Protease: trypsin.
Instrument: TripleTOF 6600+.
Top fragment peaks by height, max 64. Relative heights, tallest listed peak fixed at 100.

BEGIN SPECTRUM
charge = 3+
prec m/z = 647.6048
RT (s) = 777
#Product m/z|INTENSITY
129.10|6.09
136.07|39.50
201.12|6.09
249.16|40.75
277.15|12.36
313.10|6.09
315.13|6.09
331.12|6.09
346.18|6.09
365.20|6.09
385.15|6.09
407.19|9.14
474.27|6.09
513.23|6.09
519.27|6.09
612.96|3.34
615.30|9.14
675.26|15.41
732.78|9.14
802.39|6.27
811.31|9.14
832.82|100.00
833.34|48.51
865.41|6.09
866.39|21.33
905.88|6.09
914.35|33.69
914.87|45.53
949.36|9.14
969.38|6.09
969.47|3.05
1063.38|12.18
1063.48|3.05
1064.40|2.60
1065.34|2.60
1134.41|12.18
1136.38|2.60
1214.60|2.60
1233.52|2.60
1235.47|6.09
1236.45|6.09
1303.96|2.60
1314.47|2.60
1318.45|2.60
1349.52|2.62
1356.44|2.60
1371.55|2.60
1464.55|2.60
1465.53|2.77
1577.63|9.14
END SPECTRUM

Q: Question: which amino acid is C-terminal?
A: That is lysine (K).

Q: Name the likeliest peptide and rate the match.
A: IYSIDNTADHDEC[+57.0215]MEK (prob. 99%)

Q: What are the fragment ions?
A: Imm-Y 136.07; a2 249.16; b2 277.15; DNT internal 331.12; b3-H2O 346.18; y3 407.19; y11^2 675.26; y12^2 732.78; y6 811.31; y14^2 832.82; b14^2 833.34; y15^2 914.35; y8 1063.38; y9 1134.41; y10 1235.47; y11 1349.52; y12 1464.55; y13 1577.63